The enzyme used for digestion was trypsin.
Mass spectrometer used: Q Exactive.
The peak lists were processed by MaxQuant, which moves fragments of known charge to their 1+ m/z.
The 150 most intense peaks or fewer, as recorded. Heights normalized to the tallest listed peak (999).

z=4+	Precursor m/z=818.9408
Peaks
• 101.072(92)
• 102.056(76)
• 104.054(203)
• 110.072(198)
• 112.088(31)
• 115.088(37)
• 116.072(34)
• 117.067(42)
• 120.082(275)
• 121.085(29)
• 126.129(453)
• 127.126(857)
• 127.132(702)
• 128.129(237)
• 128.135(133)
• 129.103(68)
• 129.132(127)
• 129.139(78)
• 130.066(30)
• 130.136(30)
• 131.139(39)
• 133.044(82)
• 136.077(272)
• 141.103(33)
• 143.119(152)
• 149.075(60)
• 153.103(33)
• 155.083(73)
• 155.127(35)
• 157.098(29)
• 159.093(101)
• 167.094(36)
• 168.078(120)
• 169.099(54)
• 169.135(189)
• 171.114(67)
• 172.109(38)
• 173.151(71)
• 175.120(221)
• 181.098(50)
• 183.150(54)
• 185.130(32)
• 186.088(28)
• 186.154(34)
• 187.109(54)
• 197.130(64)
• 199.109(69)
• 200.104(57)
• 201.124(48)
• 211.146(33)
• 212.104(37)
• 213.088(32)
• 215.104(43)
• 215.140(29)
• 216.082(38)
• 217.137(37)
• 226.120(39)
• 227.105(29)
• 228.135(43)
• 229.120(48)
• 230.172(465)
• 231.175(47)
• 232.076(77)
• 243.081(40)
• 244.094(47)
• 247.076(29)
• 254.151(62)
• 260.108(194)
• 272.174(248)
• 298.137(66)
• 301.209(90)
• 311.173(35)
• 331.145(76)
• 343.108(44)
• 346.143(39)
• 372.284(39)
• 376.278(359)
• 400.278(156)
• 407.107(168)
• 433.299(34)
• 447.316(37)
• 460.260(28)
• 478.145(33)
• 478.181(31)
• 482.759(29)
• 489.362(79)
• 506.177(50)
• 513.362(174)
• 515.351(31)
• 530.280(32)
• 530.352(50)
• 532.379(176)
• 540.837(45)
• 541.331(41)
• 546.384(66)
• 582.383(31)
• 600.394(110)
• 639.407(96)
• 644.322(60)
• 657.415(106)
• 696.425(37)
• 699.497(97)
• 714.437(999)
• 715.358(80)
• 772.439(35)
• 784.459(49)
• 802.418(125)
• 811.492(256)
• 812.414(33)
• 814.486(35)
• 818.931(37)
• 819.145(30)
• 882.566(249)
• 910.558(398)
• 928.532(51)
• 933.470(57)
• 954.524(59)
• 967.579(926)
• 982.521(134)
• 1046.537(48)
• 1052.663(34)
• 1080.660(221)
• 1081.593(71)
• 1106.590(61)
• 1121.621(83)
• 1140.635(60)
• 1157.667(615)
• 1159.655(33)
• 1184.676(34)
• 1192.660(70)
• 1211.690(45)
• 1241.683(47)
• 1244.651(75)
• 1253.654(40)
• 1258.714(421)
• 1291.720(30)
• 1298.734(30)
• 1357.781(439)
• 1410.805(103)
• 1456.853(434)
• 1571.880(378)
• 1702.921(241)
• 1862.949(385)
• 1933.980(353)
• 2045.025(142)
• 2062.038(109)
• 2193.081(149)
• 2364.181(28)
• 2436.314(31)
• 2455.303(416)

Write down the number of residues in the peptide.
Its length is 26 residues.

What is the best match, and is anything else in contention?
(tmt)-AVLSGGPVGIMQAC(cam)MDVVTPYIHDRK(tmt) (firm, 99%)

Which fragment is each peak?
imm. Q at 101.072; imm. M at 104.054; imm. H at 110.072; imm. R-NH3 at 112.088; reporter at 126.129; reporter at 127.126; reporter at 127.132; reporter at 128.129; reporter at 128.135; int VG-CO at 129.103; reporter at 129.132; reporter at 129.139; reporter at 130.136; reporter at 131.139; imm. C(cam) at 133.044; imm. Y at 136.077; int GI-CO at 143.119; int GP at 155.083; int VG at 157.098; int PV-CO at 169.135; int GI at 171.114; int QA-CO at 172.109; int TP-H2O at 181.098; int DV-CO at 187.109; int PV at 197.130; int TP at 199.109; int QA at 200.104; int LS at 201.124; int GGP at 212.104; int DV at 215.104; whole tag at 230.172; whole tag iso1 at 231.175; int AC(cam) at 232.076; int MD at 247.076; int GPV at 254.151; int MQ at 260.108; b1 at 301.209; int GGPV at 311.173; int MQA at 331.145; int MDV at 346.143; a2 at 372.284; y1 at 376.278; b2 at 400.278; int C(cam)MD at 407.107; int AC(cam)MD at 478.145; int C(cam)MDV at 506.177; b3 at 513.362; y2-NH3 at 515.351; y2 at 532.379; b4-H2O at 582.383; b4 at 600.394; b5-H2O at 639.407; b5 at 657.415; b6-H2O at 696.425; b6 at 714.437; y4 at 784.459; b7 at 811.492; a8 at 882.566; b8 at 910.558; b9 at 967.579; a10 at 1052.663; b10 at 1080.660; y7-NH3 at 1140.635; y7 at 1157.667; y8-NH3 at 1241.683; y8 at 1258.714; y9 at 1357.781; b13 at 1410.805; y10 at 1456.853; y11 at 1571.880; y12 at 1702.921; y13 at 1862.949; y14 at 1933.980; y15-NH3 at 2045.025; y15 at 2062.038; y16 at 2193.081

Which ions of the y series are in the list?
y1, y2, y4, y7, y8, y9, y10, y11, y12, y13, y14, y15 and y16.

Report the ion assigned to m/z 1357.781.
That's y9 at m/z 1357.781, in other words the last 9 residues (VTPYIHDRK), charge 1+.

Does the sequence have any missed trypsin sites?
Uncut after R25; total 1.